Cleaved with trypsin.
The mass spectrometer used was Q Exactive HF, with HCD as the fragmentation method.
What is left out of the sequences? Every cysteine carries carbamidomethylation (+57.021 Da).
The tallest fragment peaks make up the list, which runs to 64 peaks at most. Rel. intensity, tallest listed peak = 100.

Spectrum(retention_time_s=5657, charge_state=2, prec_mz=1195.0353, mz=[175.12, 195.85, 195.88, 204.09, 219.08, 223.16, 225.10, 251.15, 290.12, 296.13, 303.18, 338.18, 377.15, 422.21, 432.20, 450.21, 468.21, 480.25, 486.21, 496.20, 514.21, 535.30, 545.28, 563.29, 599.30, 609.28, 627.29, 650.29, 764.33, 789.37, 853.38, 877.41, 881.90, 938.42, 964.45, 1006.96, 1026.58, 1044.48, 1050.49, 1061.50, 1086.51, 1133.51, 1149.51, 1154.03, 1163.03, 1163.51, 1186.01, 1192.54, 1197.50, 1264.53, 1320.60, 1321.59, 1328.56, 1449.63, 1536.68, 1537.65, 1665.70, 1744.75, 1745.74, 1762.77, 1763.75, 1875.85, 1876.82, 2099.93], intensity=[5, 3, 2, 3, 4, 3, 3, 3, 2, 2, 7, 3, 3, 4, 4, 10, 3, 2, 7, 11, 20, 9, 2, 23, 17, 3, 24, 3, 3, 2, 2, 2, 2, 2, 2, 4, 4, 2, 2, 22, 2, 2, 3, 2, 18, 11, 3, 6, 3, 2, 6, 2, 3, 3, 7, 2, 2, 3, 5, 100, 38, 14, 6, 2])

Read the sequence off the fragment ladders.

The precursor at m/z 1195.0353 with charge 2+ has a neutral mass of 2388.056 Da.

Series: y; read from: C-terminus; start: water plus a proton (19.018):
y1 175.12: +156.10 = R
y2 303.18: +128.06 = Q
y(n) 650.29: +347.11 = a gap, not read here
y(n) 764.33: +114.04 = N
y(n) 877.41: +113.08 = L/I
y(n) 964.45: +87.04 = S
y(n) 1061.50: +97.05 = P
y(n) 1192.54: +131.04 = M
y(n) 1320.60: +128.06 = Q
y(n) 1449.63: +129.03 = E
y(n) 1536.68: +87.05 = S
y(n) 1762.77: +226.09 = a gap that could be E + P
y(n) 1875.85: +113.08 = L/I
y(n) 2099.93: +224.08 = a gap that could be H + S
Intact peptide (MH+) less the final y ion: 289.13 = a gap, not read here

Stepping through the b ions from the N-terminus, beginning from a proton (1.007):
b2 219.08: +218.07 = a gap that could be A + M(+15.99), or M + S
b3 290.12: +71.04 = A
b4 377.15: +87.03 = S
b5 514.21: +137.06 = H
b6 627.29: +113.08 = L/I
b8 853.38: +226.09 = a gap that could be E + P
b(n) 1197.50: +344.12 = a gap, not read here
b(n) 1328.56: +131.06 = M

Combined: (218.07 Da)ASHL(226.09 Da)SEQMPSLN(347.11 Da)QR. These steps give only the mass of each gap. Leu and Ile weigh the same, so both are written L.

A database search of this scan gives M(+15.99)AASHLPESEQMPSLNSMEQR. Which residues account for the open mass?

M(+15.99)A accounts for the 218.07 gap (calc. 218.073).
PE accounts for the 226.09 gap (calc. 226.095).
SME accounts for the 347.11 gap (calc. 347.115).
The peptide's calculated mass is 2388.051 Da.

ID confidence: 0.99
Peak annotations: 175.12 [y1], 219.08 [b2], 223.16 [internal HL-CO], 225.10 [internal SH], 251.15 [internal HL], 290.12 [b3], 296.13 [internal ASH], 303.18 [y2], 338.18 [internal SHL], 377.15 [b4], 450.21 [b5-CH4SO], 486.21 [a5], 496.20 [b5-H2O], 514.21 [b5], 563.29 [b6-CH4SO], 599.30 [a6], 609.28 [b6-H2O], 627.29 [b6], 650.29 [y5], 764.33 [y6], 853.38 [b8], 877.41 [y7], 881.90 [y15++], 938.42 [y16++], 964.45 [y8], 1006.96 [y17++], 1044.48 [y9-NH3], 1050.49 [y18++], 1061.50 [y9], 1133.51 [b11-CH4SO], 1163.03 [prec-CH4SO++], 1186.01 [prec-H2O++], 1192.54 [y10], 1197.50 [b11], 1320.60 [y11], 1328.56 [b12], 1449.63 [y12], 1536.68 [y13], 1665.70 [y14], 1744.75 [y15-H2O], 1745.74 [y15-NH3], 1762.77 [y15], 1875.85 [y16], 2099.93 [y18]